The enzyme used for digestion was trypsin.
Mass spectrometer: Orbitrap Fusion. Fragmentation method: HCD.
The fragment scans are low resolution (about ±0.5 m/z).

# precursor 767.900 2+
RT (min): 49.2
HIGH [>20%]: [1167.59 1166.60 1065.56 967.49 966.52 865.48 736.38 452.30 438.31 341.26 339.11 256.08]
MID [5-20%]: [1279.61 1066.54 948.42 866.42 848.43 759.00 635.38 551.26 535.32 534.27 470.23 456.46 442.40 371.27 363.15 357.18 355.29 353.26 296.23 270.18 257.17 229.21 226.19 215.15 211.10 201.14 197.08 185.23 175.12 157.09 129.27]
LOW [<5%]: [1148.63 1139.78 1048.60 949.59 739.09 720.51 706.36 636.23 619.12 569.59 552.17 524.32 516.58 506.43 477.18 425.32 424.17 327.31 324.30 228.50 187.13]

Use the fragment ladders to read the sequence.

Precursor (2+) at m/z 767.900: neutral mass 1533.785 Da.

The y ladder begins at 19.018 (water plus a proton) and is read from the C-terminus:
y1 175.12: +156.10 = R
y3 363.15: +188.03 = a gap that could be G + M, or S + T
y4 477.18: +114.03 = N
y5 534.27: +57.09 = G
y6 635.38: +101.11 = T
y7 736.38: +101.00 = T
y8 865.48: +129.10 = E
y9 966.52: +101.04 = T
y10 1065.56: +99.04 = V
y11 1166.60: +101.04 = T
y12 1279.61: +113.01 = L/I
The whole peptide (MH+) lies 255.18 above the last y ion, matching a gap that could be R + V

Reading the b ions from the N-terminus, with a proton (1.007) as the start:
b(n) 256.08: +255.07 = a gap that could be R + V
b(n) 470.23: +214.15 = a gap that could be D + V, or L/I + T
b(n) 569.59: +99.36 = V

These steps get as far as [255.07]LTVTETTGN[188.03]R, leaving the gaps open. L stands for leucine or isoleucine, which have the same mass.

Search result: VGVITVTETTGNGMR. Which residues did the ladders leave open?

- VGV: calculated 255.158, observed 255.07
- GM: calculated 188.062, observed 188.03
Calculated mass 1533.782 Da; observed 1533.785 Da.

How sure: firm
Annotated peaks:
129.27 → a_2
175.12 → y_1
256.08 → b_3
341.26 → a_4
363.15 → y_3
442.40 → a_5
452.30 → b_5-H2O
470.23 → b_5
477.18 → y_4
534.27 → y_5
551.26 → b_6-H2O
552.17 → b_6-H2O isotope
569.59 → b_6
635.38 → y_6
636.23 → y_6 isotope
736.38 → y_7
759.00 → prec-H2O++
848.43 → y_8-NH3
865.48 → y_8
866.42 → y_8 isotope
948.42 → y_9-H2O
966.52 → y_9
967.49 → y_9 isotope
1048.60 → y_10-NH3
1065.56 → y_10
1066.54 → y_10 isotope
1148.63 → y_11-H2O
1166.60 → y_11
1167.59 → y_11 isotope
1279.61 → y_12